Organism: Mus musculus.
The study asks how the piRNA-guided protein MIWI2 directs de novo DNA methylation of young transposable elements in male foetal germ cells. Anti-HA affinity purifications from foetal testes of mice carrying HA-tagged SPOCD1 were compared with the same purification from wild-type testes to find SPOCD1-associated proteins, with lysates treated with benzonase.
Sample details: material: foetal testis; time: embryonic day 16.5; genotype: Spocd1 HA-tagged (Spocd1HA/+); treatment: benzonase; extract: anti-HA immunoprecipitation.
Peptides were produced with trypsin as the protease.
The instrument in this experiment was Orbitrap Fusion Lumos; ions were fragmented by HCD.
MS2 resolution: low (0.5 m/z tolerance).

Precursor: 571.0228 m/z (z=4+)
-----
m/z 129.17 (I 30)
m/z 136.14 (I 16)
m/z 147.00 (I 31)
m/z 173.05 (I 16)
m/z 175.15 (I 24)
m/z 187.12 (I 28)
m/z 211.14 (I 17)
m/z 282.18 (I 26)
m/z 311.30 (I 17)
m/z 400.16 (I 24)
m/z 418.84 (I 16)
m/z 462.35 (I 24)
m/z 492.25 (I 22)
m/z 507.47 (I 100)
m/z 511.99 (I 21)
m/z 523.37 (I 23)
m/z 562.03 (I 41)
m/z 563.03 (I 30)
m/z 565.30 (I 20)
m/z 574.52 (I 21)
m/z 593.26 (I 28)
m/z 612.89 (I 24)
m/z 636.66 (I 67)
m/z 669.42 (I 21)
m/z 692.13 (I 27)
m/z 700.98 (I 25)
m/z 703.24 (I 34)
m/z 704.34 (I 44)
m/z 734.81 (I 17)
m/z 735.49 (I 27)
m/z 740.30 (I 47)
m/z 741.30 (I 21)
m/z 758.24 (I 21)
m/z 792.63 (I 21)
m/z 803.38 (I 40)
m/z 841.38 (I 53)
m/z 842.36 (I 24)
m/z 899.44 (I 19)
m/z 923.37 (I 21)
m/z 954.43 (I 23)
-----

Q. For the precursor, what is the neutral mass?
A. The m/z less the proton mass (1.00728), all multiplied by 4, is 2280.062 Da.

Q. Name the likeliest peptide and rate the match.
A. SSTVSVHDPFSDVSDSAYPKR 0.99

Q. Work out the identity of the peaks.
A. 136.14 -> imm(Y); 147.00 -> a2+; 175.15 -> y1+ or b2+; 282.18 -> y4++; 400.16 -> y3+; 418.84 -> y7++; 462.35 -> b5+ or y8++; 511.99 -> y9++; 574.52 -> y15+++; 612.89 -> y11++; 636.66 -> y17+++; 669.42 -> y18+++; 703.24 -> y19+++ or b20+++; 734.81 -> y13++; 792.63 -> y14++; 923.37 -> y8+; 954.43 -> y17++